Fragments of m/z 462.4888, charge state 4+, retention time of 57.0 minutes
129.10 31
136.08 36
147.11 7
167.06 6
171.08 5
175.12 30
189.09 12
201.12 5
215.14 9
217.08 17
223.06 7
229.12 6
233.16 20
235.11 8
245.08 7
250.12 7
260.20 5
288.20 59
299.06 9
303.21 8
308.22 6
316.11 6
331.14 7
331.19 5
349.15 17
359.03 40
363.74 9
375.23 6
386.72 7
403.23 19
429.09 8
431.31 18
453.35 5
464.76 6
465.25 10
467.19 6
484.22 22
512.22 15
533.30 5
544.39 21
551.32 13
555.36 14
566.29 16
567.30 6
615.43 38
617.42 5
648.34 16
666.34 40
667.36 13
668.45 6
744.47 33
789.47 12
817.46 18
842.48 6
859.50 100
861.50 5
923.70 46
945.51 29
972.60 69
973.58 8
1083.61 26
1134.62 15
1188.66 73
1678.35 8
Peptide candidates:
1) FSNYFSEIDEAIKKR, 99%
Theoretical neutral mass: 1845.9261 Da
Explained intensity: 53%
Backbone bonds with an ion: 13 of 14
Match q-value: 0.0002
From protein: Regulator of cytoskeleton and endocytosis RVS161 (RVS161, Q5AFE4)
Taxon: Candida albicans
Ions assigned: immonium Y (136.08), y1 (175.12), internal-SE-CO (189.09), internal-ID-CO (201.12), internal-SE (217.08), internal-ID (229.12), b2 (235.11), internal-DE (245.08), y2 (303.21), y5++ (308.22), internal-DEA (316.11), b3-H2O (331.14), b3 (349.15), y6-H2O++ (363.74), y3 (431.31), a4 (484.22), b4 (512.22), y4 (544.39), y9++ (551.32), y5 (615.43), y6 (744.47), y7-NH3 (842.48), y7 (859.50), y8 (972.60), y9-H2O (1083.61), y10 (1188.66)

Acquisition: The origin of the sample is Candida albicans. Sample details: strain: T0; genotype: wild type; material: cells; medium: YPD; time: exponential phase (OD 1.0-1.5). Proteins were digested with trypsin. Analysis was carried out on Q Exactive.